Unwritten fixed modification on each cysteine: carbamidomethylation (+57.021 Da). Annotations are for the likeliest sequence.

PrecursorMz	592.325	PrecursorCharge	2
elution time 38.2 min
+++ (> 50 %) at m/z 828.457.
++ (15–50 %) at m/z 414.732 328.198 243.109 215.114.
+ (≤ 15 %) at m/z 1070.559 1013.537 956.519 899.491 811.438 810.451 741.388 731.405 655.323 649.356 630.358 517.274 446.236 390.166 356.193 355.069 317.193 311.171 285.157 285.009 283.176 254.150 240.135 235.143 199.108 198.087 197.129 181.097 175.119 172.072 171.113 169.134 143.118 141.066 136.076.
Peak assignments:
  175.119 y1 +R
  317.193 y3 +AA
  446.236 y4 +E
  517.274 y5 +A
  630.358 y6 +L
  731.405 y7 +T
  828.457 y8 +P
  414.732 y8(2+)
  899.491 y9 +A
  956.519 y10 +G
  1013.537 y11 +G
  1070.559 y12 +G
  171.113 b2 +LG
  285.157 b4 +GG
  356.193 b5 +A
  810.451 y8-H2O
  811.438 y8-NH3
  143.118 a2
  328.198 a5
  172.072 GGG internal
  181.097 PT-H2O internal
  199.108 PT internal
  243.109 GGGA internal
Best match: LGGGAPTLAEAAR
Conf.: near certain, 99%
Monoisotopic mass: 1182.6357 Da
Residues the ladder does not order: none

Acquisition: The sample analysed here came from Mycobacterium tuberculosis TBR27. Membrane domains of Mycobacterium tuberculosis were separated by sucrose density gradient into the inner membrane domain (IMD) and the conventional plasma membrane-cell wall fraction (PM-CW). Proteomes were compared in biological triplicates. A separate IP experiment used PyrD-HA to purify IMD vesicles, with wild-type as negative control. Conditions of this sample: material: inner membrane domain fraction; medium: Middlebrook 7H9 with OADC. Peptides were generated by digestion with trypsin. Acquisition instrument: Q Exactive.